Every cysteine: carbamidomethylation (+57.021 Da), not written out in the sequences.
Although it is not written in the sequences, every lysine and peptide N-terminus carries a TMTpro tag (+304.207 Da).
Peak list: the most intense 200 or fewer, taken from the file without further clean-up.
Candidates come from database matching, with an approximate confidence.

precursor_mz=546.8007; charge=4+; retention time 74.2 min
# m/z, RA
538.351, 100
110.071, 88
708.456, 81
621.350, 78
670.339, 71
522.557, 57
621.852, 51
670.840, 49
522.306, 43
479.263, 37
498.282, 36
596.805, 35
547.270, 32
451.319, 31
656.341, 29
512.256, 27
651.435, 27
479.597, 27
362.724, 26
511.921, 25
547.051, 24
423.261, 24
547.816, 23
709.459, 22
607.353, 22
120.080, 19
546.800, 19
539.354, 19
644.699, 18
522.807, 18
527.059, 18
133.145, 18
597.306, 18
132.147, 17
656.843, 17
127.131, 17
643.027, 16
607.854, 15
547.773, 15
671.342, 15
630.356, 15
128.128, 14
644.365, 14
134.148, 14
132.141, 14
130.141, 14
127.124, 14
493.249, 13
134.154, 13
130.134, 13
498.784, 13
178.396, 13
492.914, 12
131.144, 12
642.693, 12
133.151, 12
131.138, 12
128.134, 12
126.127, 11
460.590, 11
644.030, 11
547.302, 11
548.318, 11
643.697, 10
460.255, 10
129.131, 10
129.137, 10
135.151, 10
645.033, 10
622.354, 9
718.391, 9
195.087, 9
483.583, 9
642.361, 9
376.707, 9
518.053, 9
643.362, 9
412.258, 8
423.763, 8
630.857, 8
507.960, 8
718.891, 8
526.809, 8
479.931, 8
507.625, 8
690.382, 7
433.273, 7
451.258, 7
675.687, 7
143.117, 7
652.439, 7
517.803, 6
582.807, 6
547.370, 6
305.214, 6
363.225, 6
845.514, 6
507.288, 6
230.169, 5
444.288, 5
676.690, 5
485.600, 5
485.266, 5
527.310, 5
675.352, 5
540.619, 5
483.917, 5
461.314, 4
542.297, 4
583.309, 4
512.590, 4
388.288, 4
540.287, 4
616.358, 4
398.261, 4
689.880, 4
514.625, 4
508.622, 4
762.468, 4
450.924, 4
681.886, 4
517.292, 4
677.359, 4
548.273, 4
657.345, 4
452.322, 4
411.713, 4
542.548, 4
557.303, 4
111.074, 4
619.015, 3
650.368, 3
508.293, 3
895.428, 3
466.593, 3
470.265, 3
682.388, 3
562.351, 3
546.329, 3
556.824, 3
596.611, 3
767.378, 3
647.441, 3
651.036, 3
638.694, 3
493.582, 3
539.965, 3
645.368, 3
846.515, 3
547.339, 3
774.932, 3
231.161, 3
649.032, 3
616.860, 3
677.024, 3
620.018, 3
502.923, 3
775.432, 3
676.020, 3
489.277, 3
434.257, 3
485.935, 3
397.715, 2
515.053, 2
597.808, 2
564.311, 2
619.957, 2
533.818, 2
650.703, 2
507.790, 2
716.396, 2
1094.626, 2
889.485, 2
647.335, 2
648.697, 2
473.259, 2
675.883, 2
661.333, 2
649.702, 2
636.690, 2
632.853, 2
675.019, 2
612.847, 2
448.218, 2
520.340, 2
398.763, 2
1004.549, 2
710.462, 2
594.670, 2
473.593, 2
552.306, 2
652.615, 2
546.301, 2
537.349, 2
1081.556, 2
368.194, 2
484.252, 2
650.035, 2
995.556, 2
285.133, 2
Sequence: RPPS(ph)VGDVFHGISK, secure
Chemical formula: C83[13C]14H157N22[15N]4O28P; Calculated mass: 2183.1749 Da; Explained intensity: 65%; Bonds covered: 8 of 13; Protein's organism: Homo sapiens; Order not fixed by the main ion series: P2-S4, V5-V8
Identified fragments:
110.071  imm(H)
111.074  imm(H) M+1
120.080  imm(F)
126.127  reporter
127.124  reporter
127.131  reporter
128.128  reporter
128.134  reporter
129.131  reporter
129.137  reporter
130.134  reporter
130.141  reporter
131.138  reporter
131.144  reporter
132.141  reporter
132.147  reporter
133.145  reporter
133.151  reporter
134.148  reporter
134.154  reporter
135.151  reporter
195.087  internal HG
231.161  b1^2
285.133  internal FH
305.214  tag ion
362.724  b4-98^2
363.225  b4-98^2 M+1
411.713  b4^2
412.258  b5-98^2
423.261  y5^2
423.763  y5^2 M+1
451.319  y1
452.322  y1 M+1
461.314  b1
492.914  b10^3
493.249  b10^3 M+1
493.582  b10^3 M+2
498.282  b7-98^2
498.784  b7-98^2 M+1
511.921  b11^3
512.256  b11^3 M+1
512.590  b11^3 M+2
520.340  y2-18
522.306  parent-98^4
522.557  parent-98^4 M+1
522.807  parent-98^4 M+2
538.351  y2
539.354  y2 M+1
542.297  parent-18^4
542.548  parent-17^4
546.800  parent^4
547.051  parent^4 M+1
547.302  parent^4 M+2
596.805  b8^2
597.306  b8^2 M+1
597.808  b8^2 M+2
621.350  b9-98^2
621.852  b9-98^2 M+1
622.354  b9-98^2 M+2
651.435  y3
652.439  y3 M+1
661.333  b9-18^2
670.339  b9^2
670.840  b9^2 M+1
671.342  b9^2 M+2
681.886  y10^2
682.388  y10^2 M+1
689.880  b10-98^2
708.456  y4
709.459  y4 M+1
710.462  y4 M+2
716.396  y11-98^2
718.391  b11-98^2
718.891  b11-98^2 M+1
767.378  b11^2
774.932  b12-98^2
775.432  b12-98^2 M+1
845.514  y5
846.515  y5 M+1
995.556  b7-98
1094.626  b8-98

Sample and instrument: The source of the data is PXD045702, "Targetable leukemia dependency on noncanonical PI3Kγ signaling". The sample was sourced from Homo sapiens. The study examines the dependency of acute leukemia cells on noncanonical PI3Kγ signaling, including PAK1 as a substrate, and the effects of the PI3Kγ inhibitor eganelisib. These runs are two injections of one TMTpro-18plex multiplexed phosphopeptide-enriched sample, so the conditions are mixed within each run. Recorded for this sample: extract: phosphopeptide enrichment (Fe-NTA). The protease used was trypsin. Instrument: Orbitrap Fusion Lumos (fragmentation by HCD).